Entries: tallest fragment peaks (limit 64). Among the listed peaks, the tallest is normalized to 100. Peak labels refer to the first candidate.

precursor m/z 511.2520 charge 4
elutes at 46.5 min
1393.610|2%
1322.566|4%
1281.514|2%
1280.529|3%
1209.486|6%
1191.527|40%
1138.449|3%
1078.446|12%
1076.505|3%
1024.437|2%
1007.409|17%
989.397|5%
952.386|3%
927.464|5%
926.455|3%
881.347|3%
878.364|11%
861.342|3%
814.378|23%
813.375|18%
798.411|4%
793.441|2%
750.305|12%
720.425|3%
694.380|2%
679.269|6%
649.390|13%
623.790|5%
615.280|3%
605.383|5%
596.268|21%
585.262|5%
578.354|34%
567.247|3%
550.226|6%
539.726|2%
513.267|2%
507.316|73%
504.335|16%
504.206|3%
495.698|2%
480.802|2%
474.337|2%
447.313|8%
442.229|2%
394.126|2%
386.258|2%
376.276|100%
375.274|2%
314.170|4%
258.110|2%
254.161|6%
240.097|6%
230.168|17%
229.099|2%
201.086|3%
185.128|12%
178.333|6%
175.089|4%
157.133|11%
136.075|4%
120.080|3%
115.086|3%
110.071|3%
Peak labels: 376.276 -> y1 +K[TMT6plex]; 507.316 -> y2 +M; 254.161 -> y2^2; 578.354 -> y3 +A; 649.390 -> y4 +A; 720.425 -> y5 +A; 185.128 -> b2 +LA; 314.170 -> b3 +E; 442.229 -> b4 +Q; 513.267 -> b5 +A; 798.411 -> b7 +ER; 1076.505 -> b9 +YD; 1191.527 -> b10 +D; 596.268 -> b10^2; 1322.566 -> b11 +M; 1393.610 -> b12 +A; 157.133 -> a2; 201.086 -> internal AE; 240.097 -> internal EQ-H2O; 258.110 -> internal EQ; 394.126 -> internal YDD; 550.226 -> internal RYDD; 136.075 -> Imm-Y; 230.168 -> cleaved tag
Peptide: LAEQAERYDDMAAAMK[TMT6plex] (confidence 99%)
Theoretical neutral mass: 2040.9812 Da | Precursor error: -1.1 ppm | Explained intensity: 63% | Cleavages seen: 12 of 15 | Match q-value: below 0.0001 | Precursor neutral mass: 2040.979 Da | Order not shown by the fragments: L1-A2, E6-R7, Y8-D9

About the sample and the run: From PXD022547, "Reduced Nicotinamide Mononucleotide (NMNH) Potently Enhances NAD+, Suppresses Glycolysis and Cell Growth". The sample was taken from Homo sapiens. The sample: material: cultured cells. The digestion used trypsin. Acquired on Orbitrap Fusion Lumos with HCD.